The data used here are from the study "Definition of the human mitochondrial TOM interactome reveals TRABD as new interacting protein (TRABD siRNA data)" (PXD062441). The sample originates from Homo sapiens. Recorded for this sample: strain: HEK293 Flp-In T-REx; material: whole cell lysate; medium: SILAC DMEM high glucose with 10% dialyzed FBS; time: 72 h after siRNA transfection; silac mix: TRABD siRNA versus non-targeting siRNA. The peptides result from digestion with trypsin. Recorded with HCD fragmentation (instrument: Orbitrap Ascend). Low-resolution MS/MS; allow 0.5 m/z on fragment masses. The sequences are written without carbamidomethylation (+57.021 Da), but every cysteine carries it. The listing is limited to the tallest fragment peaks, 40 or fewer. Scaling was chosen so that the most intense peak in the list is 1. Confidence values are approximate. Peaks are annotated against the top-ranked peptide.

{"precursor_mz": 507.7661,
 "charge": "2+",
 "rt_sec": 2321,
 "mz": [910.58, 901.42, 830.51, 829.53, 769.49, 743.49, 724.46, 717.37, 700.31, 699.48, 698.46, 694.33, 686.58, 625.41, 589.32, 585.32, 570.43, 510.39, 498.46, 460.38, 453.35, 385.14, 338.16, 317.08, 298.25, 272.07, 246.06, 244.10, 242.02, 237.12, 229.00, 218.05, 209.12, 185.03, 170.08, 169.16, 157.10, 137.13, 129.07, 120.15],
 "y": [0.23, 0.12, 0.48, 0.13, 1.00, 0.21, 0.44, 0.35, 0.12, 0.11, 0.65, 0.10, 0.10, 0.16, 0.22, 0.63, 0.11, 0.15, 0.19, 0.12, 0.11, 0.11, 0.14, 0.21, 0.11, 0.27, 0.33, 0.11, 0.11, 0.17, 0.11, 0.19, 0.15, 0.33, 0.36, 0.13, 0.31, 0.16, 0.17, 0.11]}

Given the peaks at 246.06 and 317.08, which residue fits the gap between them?
The interval measures 71.02 and matches alanine (A), residue mass 71.04.

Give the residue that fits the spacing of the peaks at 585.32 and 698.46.
Peak-to-peak difference 113.14; matches leucine or isoleucine (L/I), residue mass 113.08.

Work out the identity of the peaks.
mz,ion
185.03,y1 +R[Label:13C(6)15N(4)]
385.14,y3 +AE
498.46,y4 +I
585.32,y5 +S
698.46,y6 +L
769.49,y7 +A
246.06,b2 +NM
317.08,b3 +A
830.51,b8
229.00,b2-NH3
218.05,a2
699.48,y6 isotope

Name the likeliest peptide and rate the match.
{"NMALSIAER[Label:13C(6)15N(4)]": 0.99}

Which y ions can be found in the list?
y1, y3, y4, y5, y6 and y7.

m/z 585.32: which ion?
You are looking at y5 at m/z 585.32, which corresponds to the last 5 residues (SIAER), charge 1+.